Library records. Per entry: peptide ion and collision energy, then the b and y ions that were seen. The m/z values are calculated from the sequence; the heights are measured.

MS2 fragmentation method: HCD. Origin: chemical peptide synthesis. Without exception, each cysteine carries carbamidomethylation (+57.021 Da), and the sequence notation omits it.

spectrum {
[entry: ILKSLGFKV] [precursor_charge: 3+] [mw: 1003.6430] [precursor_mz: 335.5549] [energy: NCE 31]
    118.086 15 y1
    227.175 4 b2
    246.181 100 y2
    389.745 14 y7(2+)
    393.250 16 y3
    442.302 6 b4
    446.287 6 y8(2+)
    450.271 43 y4
    563.355 16 y5
    650.387 76 y6
    778.482 24 y7
}

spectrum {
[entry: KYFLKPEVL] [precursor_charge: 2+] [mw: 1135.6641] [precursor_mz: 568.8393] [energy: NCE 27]
    132.102 16 y1
    231.170 19 y2
    292.166 26 b2
    439.234 16 b3
    453.758 12 b7(2+)
    457.266 63 y4
    503.292 65 b8(2+)
    552.318 46 b4
    585.361 32 y5
    680.413 32 b5
    698.445 28 y6
    845.513 100 y7
    906.508 23 b7
    1005.577 14 b8
    1008.576 89 y8
}

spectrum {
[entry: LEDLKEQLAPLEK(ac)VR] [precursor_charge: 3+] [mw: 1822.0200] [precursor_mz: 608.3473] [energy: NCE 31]
    175.119 4 y1
    243.134 11 b2
    358.161 8 b3
    392.240 40 y6(2+)
    427.758 3 y7(2+)
    428.724 3 b7(2+)
    444.293 4 y3
    485.266 2 b8(2+)
    573.336 19 y4
    599.340 1 b5
    676.898 1 y11(2+)
    686.420 14 y5
    728.383 4 b6
    733.440 1 y12(2+)
    783.472 100 y6
    790.954 4 y13(2+)
    854.509 11 y7
    856.441 15 b7
    967.594 3 y8
    969.525 7 b8
    1040.562 7 b9
    1224.695 2 y10
}

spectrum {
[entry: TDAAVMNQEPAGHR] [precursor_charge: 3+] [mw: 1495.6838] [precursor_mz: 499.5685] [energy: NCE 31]
    175.119 11 y1
    217.082 38 b2
    269.148 15 y5(2+)
    288.119 19 b3
    312.178 3 y2
    359.156 13 b4
    369.199 6 y3
    440.236 8 y4
    454.720 7 y8(2+)
    458.225 9 b5
    520.241 15 y9(2+)
    537.289 100 y5
    569.775 9 y10(2+)
    589.265 3 b6
    605.293 6 y11(2+)
    640.812 8 y12(2+)
    666.332 21 y6
    698.325 1 y13(2+)
    794.390 11 y7
    908.433 19 y8
    1039.474 15 y9
}

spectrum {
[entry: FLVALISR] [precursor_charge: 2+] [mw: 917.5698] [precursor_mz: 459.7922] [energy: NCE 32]
    175.119 6 y1
    261.160 37 b2
    360.228 4 b3
    375.235 10 y3
    431.265 1 b4
    488.319 22 y4
    559.356 62 y5
    658.425 100 y6
    771.509 9 y7
}

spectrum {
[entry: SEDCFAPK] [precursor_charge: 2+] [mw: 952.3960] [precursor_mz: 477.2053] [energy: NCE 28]
    147.113 5 y1
    217.082 40 b2
    244.166 51 y2
    315.203 16 y3
    332.109 6 b3
    369.168 1 y6(2+)
    433.689 1 y7(2+)
    462.271 10 y4
    492.139 2 b4
    622.302 18 y5
    710.245 2 b6
    737.329 100 y6
    866.371 7 y7
}